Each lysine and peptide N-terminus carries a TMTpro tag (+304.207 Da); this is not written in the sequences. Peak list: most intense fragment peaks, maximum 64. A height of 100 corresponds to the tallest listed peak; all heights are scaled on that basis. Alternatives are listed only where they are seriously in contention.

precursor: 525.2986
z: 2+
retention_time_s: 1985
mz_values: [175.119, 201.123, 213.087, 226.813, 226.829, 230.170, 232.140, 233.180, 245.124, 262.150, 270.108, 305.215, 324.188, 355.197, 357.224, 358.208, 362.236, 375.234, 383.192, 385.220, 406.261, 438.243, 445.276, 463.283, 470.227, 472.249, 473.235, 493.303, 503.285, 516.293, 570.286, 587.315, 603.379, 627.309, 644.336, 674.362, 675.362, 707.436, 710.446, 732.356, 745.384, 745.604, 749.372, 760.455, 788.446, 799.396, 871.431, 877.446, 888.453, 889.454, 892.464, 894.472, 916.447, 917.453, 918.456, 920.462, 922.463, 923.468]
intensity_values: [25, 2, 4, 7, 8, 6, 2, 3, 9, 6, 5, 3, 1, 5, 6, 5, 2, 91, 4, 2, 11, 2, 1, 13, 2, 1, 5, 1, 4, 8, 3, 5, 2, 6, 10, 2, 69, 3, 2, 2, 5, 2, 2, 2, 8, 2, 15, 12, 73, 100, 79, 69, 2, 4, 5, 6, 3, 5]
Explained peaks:
mz,ion
175.119,y1
262.150,y2
375.234,y3
587.315,y5
644.336,y6
406.261,b1
463.283,b2
675.362,b4
788.446,b5
245.124,y2-NH3
357.224,y3-H2O
358.208,y3-NH3
472.249,y4-H2O
473.235,y4-NH3
570.286,y5-NH3
627.309,y6-NH3
445.276,b2-H2O
760.455,a5
516.293,p-H2O++
270.108,int. GPD
383.192,int. GPDI
305.215,intact tag
Peptide: TGPDISR
ID confidence: tentative
Not ruled out: TGPDLSR (speculative)
Mass alone cannot separate the I and L versions.

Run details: The sample was sourced from Bdellovibrio bacteriovorus HD100. Recorded for this sample: strain: HD100 and K-12 MG1655; material: cell pellet; genotype: wild type; medium: Ca/HEPES buffer. Protease for the digest: trypsin. MS used: Orbitrap Fusion Lumos.